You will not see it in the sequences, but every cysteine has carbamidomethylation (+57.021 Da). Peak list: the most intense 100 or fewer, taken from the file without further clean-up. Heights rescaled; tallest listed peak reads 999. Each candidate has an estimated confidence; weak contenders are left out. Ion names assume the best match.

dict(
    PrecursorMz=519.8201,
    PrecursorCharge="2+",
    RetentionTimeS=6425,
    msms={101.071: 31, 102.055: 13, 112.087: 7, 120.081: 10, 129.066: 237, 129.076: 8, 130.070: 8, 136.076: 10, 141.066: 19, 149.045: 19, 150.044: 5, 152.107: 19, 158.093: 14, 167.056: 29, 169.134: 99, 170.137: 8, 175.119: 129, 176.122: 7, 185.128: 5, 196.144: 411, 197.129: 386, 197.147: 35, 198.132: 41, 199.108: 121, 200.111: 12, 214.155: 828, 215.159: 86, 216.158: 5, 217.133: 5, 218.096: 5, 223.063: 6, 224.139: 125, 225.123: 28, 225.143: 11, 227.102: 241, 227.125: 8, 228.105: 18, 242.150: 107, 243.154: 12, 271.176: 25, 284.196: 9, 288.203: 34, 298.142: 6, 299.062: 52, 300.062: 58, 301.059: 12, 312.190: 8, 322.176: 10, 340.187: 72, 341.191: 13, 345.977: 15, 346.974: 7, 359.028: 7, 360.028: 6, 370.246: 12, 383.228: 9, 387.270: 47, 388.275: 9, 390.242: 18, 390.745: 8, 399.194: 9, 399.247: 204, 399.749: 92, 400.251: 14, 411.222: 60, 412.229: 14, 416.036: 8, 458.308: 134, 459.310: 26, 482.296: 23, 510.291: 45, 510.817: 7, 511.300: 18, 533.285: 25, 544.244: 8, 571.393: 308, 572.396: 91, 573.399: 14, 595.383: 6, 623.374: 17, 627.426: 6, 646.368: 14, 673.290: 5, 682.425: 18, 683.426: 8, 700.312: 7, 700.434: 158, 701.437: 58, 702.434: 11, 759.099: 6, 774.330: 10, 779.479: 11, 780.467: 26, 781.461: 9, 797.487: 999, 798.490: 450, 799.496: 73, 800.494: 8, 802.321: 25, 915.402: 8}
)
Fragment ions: y1 = 175.119; y2 = 288.203; y3 = 387.270; y4 = 458.308; y5 = 571.393; y6 = 700.434; y7 = 797.487; y7++ = 399.247; b2 = 242.150; y1-NH3 = 158.093; y2-NH3 = 271.176; y3-NH3 = 370.246; y6-H2O = 682.425; y7-H2O = 779.479; y7-NH3 = 780.467; y7-H2O++ = 390.242; b2-H2O = 224.139; b2-NH3 = 225.123; b3-NH3 = 322.176; a1 = 101.071; a2 = 214.155; precursor-H2O++ = 510.817; int LA = 185.128; int PE-CO = 199.108; int PE = 227.102; int LAV = 284.196; int IPE = 340.187; int PELA = 411.222; int PELAV = 510.291; int PELAVL = 623.374; immonium E = 102.055; immonium R-NH3 = 112.087; y1 isotope = 176.122; int PE-CO isotope = 200.111; a2 isotope = 215.159; b2-H2O isotope = 225.143; int PE isotope = 228.105; b2 isotope = 243.154; int IPE isotope = 341.191; y3 isotope = 388.275; y7-H2O++ isotope = 390.745; y7++ isotope = 399.749; y7++ 2nd isotope = 400.251; int PELA isotope = 412.229; y4 isotope = 459.310; int PELAV isotope = 511.300; y5 isotope = 572.396; y5 2nd isotope = 573.399; y6-H2O isotope = 683.426; y6 isotope = 701.437; y6 2nd isotope = 702.434; y7 isotope = 798.490; y7 2nd isotope = 799.496; y7 3rd isotope = 800.494
Match: QIPELAVLR (secure, 99%)
Chemical formula: C47H83N13O13
Error: +2.2 ppm
Explained intensity: 74%
Source protein: Radial spoke head protein 9 homolog (RSP9, Q27YU5)
Taxon: Chlamydomonas reinhardtii
Residues the ladder does not order: Q1-I2

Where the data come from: Sample origin: Chlamydomonas reinhardtii. Conditions of this sample: strain: 21gr (CC-1690, mt+); genotype: wild type; material: cilia. Protease for the digest: trypsin. Measured on Q Exactive HF (HCD).